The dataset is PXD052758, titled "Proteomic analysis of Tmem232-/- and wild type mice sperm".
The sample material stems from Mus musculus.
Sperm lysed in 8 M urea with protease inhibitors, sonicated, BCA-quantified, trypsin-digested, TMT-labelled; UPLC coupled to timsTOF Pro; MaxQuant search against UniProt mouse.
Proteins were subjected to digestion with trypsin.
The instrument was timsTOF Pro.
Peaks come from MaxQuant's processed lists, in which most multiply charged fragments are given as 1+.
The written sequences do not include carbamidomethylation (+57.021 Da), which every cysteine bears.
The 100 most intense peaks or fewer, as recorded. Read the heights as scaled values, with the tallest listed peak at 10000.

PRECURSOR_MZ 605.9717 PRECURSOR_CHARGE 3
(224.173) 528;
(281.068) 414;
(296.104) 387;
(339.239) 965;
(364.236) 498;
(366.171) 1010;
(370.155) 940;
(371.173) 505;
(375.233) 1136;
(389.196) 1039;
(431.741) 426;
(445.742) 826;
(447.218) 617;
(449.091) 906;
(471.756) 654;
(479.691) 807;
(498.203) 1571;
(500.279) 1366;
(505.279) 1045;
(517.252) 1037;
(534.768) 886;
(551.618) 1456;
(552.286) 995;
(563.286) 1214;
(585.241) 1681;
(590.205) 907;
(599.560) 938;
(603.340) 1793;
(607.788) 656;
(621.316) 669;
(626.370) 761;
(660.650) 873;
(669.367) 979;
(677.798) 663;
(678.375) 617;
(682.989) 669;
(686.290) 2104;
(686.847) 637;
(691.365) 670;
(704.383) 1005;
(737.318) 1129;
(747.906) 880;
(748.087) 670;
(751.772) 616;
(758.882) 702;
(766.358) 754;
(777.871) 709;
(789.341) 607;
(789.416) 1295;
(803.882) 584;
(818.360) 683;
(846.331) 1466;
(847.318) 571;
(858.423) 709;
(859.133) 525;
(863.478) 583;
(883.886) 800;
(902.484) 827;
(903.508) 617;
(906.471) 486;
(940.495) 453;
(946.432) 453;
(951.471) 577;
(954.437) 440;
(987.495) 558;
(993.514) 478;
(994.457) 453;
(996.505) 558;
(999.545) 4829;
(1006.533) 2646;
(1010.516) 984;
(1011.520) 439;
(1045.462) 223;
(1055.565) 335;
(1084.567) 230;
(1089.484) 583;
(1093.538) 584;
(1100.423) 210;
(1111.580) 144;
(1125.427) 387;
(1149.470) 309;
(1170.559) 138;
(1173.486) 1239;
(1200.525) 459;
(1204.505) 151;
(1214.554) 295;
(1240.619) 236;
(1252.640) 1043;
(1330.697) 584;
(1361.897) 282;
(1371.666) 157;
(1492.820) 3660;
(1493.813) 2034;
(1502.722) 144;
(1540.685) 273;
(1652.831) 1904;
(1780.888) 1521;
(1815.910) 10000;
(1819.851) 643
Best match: YCHEVKPGEIVEISR, very high, 99%
Molecular formula: C79H126N22O25S
Theoretical neutral mass: 1814.8985 Da
Precursor mass error: -2.9 ppm
Intensity explained: 24%
Bond coverage: 9 of 14
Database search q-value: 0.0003
Neutral mass: 1814.893 Da
Order not fixed by the main ion series: V5-K6, G8-I10, V11-E12, S14-R15
Fragment matches: 375.233 -> y3, 603.340 -> y5, 902.484 -> y8, 999.545 -> y9, 500.279 -> y9 2+, 678.375 -> y12 2+, 1492.820 -> y13, 1652.831 -> y14, 551.618 -> y14 3+, 590.205 -> b4, 777.871 -> b13 2+, 669.367 -> y12-H2O 2+, 296.104 -> a2, 1493.813 -> y13 M+1